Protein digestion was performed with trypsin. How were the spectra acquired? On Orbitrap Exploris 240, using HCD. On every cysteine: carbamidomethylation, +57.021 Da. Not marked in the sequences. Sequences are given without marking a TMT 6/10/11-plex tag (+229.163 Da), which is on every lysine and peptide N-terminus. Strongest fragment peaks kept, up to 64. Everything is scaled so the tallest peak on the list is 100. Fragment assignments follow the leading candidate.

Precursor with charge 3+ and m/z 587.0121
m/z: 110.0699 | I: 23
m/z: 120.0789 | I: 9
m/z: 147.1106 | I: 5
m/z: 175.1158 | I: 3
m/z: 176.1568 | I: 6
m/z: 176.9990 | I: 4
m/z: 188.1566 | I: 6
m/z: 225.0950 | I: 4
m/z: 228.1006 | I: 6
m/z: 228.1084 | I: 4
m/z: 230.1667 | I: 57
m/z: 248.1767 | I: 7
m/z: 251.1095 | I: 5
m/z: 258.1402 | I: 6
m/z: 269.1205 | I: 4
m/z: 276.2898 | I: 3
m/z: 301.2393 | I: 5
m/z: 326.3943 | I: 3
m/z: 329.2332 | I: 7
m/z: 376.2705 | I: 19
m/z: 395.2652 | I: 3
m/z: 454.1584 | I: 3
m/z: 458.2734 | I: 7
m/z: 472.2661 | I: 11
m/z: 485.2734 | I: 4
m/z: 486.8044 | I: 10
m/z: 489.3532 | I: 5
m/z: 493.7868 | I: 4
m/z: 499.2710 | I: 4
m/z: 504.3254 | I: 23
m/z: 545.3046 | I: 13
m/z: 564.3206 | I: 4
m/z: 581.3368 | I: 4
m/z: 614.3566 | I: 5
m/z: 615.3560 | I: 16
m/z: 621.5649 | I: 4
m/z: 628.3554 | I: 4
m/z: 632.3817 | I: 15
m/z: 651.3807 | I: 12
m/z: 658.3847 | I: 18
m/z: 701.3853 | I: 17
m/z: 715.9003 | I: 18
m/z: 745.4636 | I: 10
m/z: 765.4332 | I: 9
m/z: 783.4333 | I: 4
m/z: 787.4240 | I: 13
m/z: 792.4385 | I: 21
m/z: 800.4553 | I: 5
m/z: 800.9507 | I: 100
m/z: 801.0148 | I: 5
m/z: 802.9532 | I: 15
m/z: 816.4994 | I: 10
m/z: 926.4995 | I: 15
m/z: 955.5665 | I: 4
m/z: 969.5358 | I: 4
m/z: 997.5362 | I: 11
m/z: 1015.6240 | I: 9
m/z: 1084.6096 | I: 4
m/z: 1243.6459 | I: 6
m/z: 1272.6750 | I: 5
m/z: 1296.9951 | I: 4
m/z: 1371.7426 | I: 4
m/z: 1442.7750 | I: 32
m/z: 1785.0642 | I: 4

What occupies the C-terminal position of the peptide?
Lysine, written K.

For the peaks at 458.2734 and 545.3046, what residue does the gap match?
Here the gap is 87.0312, a match for serine (S) with its residue mass of 87.0320.

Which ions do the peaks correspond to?
y1 +K 376.27
y2 +Q 504.33
y3 +Q 632.38
y4 +L 745.46
y5 +A 816.50
y6(2+) +R 486.80
y9(2+) +SLE 651.38
y10(2+) +E 715.90
b1 +V 329.23
b2 +E 458.27
b3 +S 545.30
b4 +L 658.38
b5 +E 787.42
b6(2+) +R 472.27
b8(2+) +AL 564.32
b9(2+) +Q 628.36
y3-17 615.36
y6-17 955.57
y7-17 1084.61
b6-17 926.50
b7-17 997.54
b7-17(2+) 499.27
a1 301.24
parent-17(3+) 581.34
tag ion 230.17

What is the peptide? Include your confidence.
* VESLERALQQK, probability 99%

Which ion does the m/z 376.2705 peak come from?
m/z 376.2705 is labelled y1, which refers to the last residue (K), charge 1+.